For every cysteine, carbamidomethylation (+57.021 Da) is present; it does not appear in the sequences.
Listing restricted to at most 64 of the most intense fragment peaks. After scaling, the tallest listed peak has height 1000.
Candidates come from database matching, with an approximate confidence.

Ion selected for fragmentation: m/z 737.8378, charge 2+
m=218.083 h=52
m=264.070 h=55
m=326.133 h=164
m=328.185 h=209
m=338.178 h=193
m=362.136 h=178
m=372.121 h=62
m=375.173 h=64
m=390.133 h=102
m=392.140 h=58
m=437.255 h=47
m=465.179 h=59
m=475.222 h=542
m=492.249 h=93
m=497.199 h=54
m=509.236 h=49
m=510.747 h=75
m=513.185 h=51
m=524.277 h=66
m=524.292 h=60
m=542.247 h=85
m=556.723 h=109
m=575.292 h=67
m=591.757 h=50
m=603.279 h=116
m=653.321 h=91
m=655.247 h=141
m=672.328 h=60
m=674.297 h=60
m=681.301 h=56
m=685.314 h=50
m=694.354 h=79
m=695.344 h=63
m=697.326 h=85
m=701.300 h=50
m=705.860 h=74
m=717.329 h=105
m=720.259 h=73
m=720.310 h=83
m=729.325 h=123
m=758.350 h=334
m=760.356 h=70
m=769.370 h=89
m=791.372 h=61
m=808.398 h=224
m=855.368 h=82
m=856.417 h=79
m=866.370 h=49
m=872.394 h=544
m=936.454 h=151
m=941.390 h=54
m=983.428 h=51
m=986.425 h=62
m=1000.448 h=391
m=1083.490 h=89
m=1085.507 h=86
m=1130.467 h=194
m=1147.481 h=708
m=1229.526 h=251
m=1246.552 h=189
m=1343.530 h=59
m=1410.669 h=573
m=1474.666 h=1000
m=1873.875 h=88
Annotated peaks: 328.185 b3, 338.178 y2, 362.136 int(DVM(+15.99)), 437.255 y3, 475.222 b4, 524.277 y4, 603.279 b5, 653.321 b6-CH4SO, 681.301 y11(2+), 694.354 y6-CH4SO, 717.329 b6, 729.325 parent-NH3(2+), 758.350 y6, 808.398 y7-CH4SO, 855.368 y7-NH3, 872.394 y7, 936.454 y8-CH4SO, 983.428 y8-NH3, 1000.448 y8, 1083.490 y9-CH4SO, 1130.467 y9-NH3, 1147.481 y9, 1229.526 y10-NH3, 1246.552 y10, 1474.666 parent
Candidate: LDVM(+15.99)QNSM(+15.99)SVYR
Match probability: 0.99
Formula: C60H99N17O22S2
Explained intensity: 64%
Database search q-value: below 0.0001
From protein: Succinate dehydrogenase [ubiquinone] iron-sulfur subunit, mitochondrial (sdh2, P21911)
Position in protein: 233-244
Protein's organism: Schizosaccharomyces pombe
Residues whose order the peaks leave open: S7-M8, Y11-R12

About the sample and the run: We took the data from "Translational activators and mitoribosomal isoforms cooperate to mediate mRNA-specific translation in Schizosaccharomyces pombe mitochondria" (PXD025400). organism=Schizosaccharomyces pombe 927. Sample conditions: material: mitochondria; extract: anti-cMyc immunoprecipitate. Proteins were digested with trypsin. These spectra were measured on timsTOF Pro.